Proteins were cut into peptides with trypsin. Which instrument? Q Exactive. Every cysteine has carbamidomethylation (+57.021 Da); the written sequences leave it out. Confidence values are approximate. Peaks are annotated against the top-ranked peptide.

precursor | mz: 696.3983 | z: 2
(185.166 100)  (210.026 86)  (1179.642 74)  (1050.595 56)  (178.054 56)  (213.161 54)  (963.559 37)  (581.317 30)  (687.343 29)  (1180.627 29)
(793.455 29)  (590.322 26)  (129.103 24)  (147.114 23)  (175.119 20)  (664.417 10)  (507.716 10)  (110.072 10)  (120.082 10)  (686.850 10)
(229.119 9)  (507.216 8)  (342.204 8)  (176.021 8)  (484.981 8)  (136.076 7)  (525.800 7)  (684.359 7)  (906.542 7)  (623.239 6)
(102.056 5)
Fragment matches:
- 175.119: y1
- 664.417: y5
- 793.455: y6
- 906.542: y7
- 963.559: y8
- 1050.595: y9
- 525.800: y9++
- 1179.642: y10
- 590.322: y10++
- 213.161: b2
- 342.204: b3
- 581.317: y10-H2O++
- 185.166: a2
- 229.119: VE internal
- 102.056: Imm-E
- 120.082: Imm-F
Matches:
- LVESGIETFIKR (confidence 99%)
Mods: none | Chemical formula: C63H106N16O19 | Monoisotopic mass: 1390.7820 Da | Precursor mass error: +0.0 ppm | Matched intensity: 60% | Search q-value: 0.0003 | Neutral mass: 1390.782 Da